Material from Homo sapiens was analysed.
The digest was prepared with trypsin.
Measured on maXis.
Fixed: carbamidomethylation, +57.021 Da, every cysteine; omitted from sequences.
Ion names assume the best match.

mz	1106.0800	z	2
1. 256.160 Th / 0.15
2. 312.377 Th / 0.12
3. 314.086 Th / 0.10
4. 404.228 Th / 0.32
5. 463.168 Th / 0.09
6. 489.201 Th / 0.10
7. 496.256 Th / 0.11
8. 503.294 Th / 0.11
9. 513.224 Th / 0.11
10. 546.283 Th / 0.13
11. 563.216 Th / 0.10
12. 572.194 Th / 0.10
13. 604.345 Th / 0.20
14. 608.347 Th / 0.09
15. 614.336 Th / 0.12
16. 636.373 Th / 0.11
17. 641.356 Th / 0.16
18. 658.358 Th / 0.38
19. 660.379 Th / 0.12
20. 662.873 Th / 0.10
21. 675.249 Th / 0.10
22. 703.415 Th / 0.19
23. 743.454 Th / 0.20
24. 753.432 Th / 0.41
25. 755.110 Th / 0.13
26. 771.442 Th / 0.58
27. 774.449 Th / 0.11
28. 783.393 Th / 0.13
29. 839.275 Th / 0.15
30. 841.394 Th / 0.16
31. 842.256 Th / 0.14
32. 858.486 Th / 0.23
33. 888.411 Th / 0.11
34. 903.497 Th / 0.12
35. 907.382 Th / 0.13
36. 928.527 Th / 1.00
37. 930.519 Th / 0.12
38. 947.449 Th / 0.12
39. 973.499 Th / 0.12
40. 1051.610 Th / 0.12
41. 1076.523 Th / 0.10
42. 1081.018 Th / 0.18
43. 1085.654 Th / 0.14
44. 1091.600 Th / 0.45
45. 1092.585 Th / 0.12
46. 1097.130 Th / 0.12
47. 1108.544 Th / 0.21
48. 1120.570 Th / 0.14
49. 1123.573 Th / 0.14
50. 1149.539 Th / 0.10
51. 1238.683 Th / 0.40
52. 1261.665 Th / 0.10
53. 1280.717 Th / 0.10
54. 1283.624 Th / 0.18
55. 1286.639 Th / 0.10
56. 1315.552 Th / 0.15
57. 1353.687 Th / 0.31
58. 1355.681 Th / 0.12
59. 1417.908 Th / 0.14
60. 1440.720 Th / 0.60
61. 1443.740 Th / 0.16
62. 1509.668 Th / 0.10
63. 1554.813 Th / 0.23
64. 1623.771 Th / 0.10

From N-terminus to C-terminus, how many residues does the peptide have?
It contains 20 residues.

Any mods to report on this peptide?
None to report.

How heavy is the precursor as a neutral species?
Subtract 1.00728 from the m/z and multiply the result by 2: 2210.145 Da.

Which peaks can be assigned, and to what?
y3 (404.23), y4 (503.29), y5 (604.35), b6 (658.36), y6 (703.42), b7-18 (753.43), b7 (771.44), y7 (774.45), b8 (858.49), y9 (928.53), b9 (973.50), y10 (1091.60), b10 (1120.57), b11 (1283.62), y12 (1353.69), y13 (1440.72)

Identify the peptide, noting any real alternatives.
1) ATLVCLISDFYPGAVTVAWK (confidence 0.99)

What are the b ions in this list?
b6, b7, b8, b9, b10 and b11.

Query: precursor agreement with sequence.
From the calculated m/z, 1106.0796, an error of +0.4 ppm follows.